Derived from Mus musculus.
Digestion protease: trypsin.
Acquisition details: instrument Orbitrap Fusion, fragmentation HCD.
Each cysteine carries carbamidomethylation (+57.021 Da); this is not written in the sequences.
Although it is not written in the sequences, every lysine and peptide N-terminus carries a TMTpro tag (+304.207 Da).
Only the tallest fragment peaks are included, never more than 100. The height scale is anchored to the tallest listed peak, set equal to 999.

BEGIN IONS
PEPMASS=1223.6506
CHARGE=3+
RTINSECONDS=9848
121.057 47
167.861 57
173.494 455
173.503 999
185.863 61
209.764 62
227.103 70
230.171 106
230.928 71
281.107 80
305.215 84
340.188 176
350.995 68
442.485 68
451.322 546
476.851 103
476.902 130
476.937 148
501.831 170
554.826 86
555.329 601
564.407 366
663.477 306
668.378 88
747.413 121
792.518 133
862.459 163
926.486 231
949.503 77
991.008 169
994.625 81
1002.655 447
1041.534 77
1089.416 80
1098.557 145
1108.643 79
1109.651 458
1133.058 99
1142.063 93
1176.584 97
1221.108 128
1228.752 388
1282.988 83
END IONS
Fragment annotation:
y1	451.32
y2	564.41
y3	663.48
y4	792.52
y6	1002.66
y6²⁺	501.83
y8	1228.75
b4	994.63
b5	1109.65
b5²⁺	555.33
b7²⁺	668.38
b9²⁺	747.41
b11²⁺	862.46
b12²⁺	926.49
b13²⁺	991.01
b14²⁺	1041.53
b16²⁺	1098.56
b17²⁺	1142.06
b19²⁺	1221.11
b17-H2O²⁺	1133.06
b18-H2O²⁺	1176.58
PE internal	227.10
EPL internal	340.19
whole tag	305.22
Peptide: GKAEDPEGTTEQETGGSSAPEPLEVIK (0.99)
Monoisotopic mass: 3667.9250 Da
Mass error: +1.3 ppm
Share of listed intensity explained: 65%
Backbone bonds with an ion: 16 of 26
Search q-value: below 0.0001
Order taken from the database: G1-E4, P6-E7, G8-T9, T10-E11, S18-A19, P20-E21, P22-L23